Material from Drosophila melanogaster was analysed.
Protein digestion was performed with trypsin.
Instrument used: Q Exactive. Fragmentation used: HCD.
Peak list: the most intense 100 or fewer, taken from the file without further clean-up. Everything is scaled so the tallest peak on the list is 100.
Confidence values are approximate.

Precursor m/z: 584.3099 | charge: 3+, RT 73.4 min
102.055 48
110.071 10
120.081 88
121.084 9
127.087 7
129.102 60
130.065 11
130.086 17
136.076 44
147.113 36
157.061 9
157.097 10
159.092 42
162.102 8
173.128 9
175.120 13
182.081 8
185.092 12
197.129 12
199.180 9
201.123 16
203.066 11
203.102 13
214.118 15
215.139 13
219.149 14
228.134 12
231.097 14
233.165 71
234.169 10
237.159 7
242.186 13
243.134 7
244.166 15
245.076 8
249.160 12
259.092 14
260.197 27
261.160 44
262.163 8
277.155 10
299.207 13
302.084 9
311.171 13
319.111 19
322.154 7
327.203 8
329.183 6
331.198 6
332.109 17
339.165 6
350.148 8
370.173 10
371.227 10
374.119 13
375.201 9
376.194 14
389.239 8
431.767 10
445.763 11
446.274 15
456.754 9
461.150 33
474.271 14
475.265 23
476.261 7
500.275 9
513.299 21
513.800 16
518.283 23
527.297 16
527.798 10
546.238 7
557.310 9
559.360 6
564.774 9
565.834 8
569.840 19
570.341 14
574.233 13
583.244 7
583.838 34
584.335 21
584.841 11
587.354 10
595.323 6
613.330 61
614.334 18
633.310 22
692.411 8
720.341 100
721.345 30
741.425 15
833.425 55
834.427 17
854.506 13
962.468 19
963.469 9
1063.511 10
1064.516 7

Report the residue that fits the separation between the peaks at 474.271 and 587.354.
A residue mass of 113.084, that of leucine or isoleucine (L/I), matches the observed gap of 113.083.

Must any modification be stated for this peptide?
Nope.

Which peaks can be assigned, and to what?
147.113 y1; 260.197 y2; 389.239 y3; 518.283 y4; 633.310 y5; 720.341 y6; 833.425 y7; 962.468 y8; 1063.511 y9; 261.160 b2; 474.271 b5; 587.354 b6; 129.102 y1-H2O; 130.086 y1-NH3; 242.186 y2-H2O; 371.227 y3-H2O; 500.275 y4-H2O; 233.165 a2; 446.274 a5; 559.360 a6; 214.118 internal VGG; 228.134 internal GGL; 327.203 internal VGGL; 329.183 internal GGLT; 332.109 internal SDE; 374.119 internal DEE; 461.150 internal SDEE; 102.055 immonium E; 120.081 immonium F; 121.084 immonium F isotope; 234.169 a2 isotope; 262.163 b2 isotope; 721.345 y6 isotope; 834.427 y7 isotope; 963.469 y8 isotope; 1064.516 y9 isotope

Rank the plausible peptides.
* IFVGGLTTEISDEEIK (prob. 99%)

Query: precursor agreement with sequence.
The deviation from the calculated m/z of 584.3085 is +2.4 ppm.

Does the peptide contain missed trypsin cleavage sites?
None present.

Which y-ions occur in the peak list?
y1, y2, y3, y4, y5, y6, y7, y8 and y9.

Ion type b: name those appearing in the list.
b2, b5 and b6.